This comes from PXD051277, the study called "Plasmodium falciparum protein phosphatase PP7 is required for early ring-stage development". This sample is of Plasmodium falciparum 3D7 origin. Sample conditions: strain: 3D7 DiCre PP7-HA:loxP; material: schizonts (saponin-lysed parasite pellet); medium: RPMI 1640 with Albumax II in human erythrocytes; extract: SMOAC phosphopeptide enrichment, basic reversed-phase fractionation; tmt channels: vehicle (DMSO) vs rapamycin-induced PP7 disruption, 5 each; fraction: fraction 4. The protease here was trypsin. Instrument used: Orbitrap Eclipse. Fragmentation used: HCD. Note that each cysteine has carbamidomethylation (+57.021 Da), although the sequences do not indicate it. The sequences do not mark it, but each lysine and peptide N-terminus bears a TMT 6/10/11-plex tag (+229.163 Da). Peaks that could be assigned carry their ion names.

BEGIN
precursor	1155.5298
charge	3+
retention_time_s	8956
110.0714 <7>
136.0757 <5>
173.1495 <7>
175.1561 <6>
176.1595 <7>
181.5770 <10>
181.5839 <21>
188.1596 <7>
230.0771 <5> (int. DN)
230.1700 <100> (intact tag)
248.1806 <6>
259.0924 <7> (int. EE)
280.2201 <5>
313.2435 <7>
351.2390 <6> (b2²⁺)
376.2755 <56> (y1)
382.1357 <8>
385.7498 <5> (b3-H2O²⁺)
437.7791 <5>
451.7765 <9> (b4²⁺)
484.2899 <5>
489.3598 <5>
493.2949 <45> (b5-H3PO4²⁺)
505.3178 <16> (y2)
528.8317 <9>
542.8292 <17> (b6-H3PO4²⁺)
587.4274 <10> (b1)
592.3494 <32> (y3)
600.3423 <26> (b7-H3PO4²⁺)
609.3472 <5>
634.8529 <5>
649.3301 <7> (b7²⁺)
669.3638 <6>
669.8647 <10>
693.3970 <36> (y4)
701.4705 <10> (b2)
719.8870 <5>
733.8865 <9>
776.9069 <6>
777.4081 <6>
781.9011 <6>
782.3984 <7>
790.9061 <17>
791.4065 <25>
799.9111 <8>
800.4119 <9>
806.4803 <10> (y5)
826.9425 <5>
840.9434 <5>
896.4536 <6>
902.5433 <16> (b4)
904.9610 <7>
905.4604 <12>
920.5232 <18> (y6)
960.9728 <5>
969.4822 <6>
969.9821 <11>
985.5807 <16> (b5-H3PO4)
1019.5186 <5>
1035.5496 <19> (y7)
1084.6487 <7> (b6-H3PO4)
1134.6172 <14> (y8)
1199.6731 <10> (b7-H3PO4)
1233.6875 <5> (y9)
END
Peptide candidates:
1. KNSNT[+79.9663]VDS[+79.9663]S[+79.9663]ENVEEVVDNLTSEK | 0.95
Elemental formula: C126[13C]12H232N32[15N]3O61P3; Calculated mass: 3463.5654 Da; Precursor error: +0.6 ppm; Matched intensity: 62%; Bond coverage: 13 of 22; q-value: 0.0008; Protein: KS1 protein (PF3D7_1441100, Q8IL59); Species: Plasmodium falciparum; Measured neutral mass: 3463.568 Da; Order taken from the database: S3-N4, T5-D7, S8-E14